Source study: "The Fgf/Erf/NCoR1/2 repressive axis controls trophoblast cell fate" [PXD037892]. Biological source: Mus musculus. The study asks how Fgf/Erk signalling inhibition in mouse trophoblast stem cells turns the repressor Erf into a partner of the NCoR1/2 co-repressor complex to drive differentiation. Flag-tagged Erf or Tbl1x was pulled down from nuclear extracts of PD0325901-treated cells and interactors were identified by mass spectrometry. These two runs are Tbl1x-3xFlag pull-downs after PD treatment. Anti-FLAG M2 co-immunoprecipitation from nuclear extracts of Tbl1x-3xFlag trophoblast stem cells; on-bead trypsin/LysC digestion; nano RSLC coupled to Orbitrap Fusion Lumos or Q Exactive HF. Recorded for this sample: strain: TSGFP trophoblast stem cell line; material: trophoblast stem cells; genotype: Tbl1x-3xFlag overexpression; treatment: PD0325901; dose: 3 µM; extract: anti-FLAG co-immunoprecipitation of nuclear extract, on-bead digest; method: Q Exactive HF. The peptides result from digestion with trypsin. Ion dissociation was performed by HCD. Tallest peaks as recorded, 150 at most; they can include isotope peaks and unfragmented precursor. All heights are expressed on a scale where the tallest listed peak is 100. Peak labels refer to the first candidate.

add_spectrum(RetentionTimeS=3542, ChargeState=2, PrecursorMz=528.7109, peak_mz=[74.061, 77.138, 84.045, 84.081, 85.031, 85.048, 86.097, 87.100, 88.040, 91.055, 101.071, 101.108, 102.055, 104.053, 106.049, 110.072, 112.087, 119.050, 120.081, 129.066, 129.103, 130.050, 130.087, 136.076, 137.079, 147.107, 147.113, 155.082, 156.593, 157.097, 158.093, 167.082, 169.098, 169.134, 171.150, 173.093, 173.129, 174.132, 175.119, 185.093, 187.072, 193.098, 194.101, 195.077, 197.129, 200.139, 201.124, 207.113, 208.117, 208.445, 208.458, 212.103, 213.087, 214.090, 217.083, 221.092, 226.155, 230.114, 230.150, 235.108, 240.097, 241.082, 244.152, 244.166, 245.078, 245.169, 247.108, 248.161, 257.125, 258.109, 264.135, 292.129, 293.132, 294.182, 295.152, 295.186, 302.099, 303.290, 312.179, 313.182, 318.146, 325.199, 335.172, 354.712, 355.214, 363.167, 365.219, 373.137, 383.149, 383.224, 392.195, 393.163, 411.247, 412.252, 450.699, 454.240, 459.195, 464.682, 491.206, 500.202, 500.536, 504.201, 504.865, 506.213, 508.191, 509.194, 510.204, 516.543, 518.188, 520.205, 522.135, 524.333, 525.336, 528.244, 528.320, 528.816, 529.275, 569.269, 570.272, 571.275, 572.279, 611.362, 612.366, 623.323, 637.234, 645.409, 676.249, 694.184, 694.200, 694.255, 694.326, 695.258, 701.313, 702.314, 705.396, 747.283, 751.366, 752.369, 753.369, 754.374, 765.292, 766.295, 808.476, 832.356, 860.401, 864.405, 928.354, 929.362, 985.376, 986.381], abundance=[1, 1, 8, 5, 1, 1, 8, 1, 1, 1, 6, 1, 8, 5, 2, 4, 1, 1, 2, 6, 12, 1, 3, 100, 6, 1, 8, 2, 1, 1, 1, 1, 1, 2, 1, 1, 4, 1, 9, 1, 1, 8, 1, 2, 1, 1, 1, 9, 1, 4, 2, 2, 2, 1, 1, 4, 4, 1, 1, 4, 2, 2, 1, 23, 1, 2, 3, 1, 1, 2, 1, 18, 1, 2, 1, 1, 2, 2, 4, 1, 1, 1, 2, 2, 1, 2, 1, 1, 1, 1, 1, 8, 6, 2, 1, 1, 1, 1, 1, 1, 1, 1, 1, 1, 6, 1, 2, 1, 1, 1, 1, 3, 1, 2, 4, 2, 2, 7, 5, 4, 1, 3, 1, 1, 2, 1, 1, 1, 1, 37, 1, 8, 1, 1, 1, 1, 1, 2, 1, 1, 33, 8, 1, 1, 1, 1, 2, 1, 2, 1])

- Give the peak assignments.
  y1 147.113, y2 244.166, y3 393.163, y4 508.191, y5 637.234, y6 694.255, y7 765.292, y7²⁺ 383.149, y8 928.354, y8²⁺ 464.682, y9 985.376, b2 129.066, b3 292.129, b4 363.167, y1-H2O 129.103, y1-NH3 130.087, y2-H2O 226.155, y6-H2O 676.249, y7-H2O 747.283, a2 101.071, a3 264.135, a4 335.172, internal-GE 187.072, internal-GY-CO 193.098, internal-YA-CO 207.113, internal-ED-CO 217.083, internal-GY 221.092, internal-YA 235.108, internal-AGE-H2O 240.097, internal-ED 245.078, internal-AGE 258.109, internal-GED 302.099, internal-AGED 373.137, immonium E-H2O 84.045, immonium K-NH3 84.081, immonium D 88.040, immonium K 101.108, immonium E 102.055, immonium Y 136.076, immonium E-H2O M+1 85.048, immonium Y M+1 137.079, internal-GY-CO M+1 194.101, internal-YA-CO M+1 208.117, y2 M+1 245.169, b3 M+1 293.132, y4 M+1 509.194, y6 M+1 695.258, y7 M+1 766.295, y8 M+1 929.362, y9 M+1 986.381

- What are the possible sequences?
  AGYAGEDC[+45.9877]PK, 99%
Another precursor seems to contribute: RPAEDMEEEQAFK, 3+, precursor 527.24. Ions: y2 294.182, b3 325.199, y3 365.219, b4 454.240, b5 569.269, y6 751.366